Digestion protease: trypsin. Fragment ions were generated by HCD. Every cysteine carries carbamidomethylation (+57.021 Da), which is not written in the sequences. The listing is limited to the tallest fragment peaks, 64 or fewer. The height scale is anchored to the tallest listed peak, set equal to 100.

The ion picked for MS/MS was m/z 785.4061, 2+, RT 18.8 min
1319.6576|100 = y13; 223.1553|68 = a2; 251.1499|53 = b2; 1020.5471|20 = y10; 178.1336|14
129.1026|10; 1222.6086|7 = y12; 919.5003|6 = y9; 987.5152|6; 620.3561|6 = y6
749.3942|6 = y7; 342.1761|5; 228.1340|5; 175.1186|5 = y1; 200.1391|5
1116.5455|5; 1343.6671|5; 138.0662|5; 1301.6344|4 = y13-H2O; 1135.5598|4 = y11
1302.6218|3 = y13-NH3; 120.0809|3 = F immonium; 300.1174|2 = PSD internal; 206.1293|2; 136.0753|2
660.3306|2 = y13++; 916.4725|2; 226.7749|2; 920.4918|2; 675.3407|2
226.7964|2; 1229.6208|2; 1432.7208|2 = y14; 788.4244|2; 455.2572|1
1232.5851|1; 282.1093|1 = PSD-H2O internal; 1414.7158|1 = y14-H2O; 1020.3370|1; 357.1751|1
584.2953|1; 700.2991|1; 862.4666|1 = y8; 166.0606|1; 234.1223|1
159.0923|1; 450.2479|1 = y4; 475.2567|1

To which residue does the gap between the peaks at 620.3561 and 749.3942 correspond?
Delta = 129.0381; match: glutamate (E) (residue mass 129.0426).

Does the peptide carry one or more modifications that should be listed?
No reportable modification.

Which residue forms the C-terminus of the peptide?
The residue is arginine (R).

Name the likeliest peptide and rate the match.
{"HLPSDTGIEVAFAGR": 0.99}

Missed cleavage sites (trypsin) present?
It has none.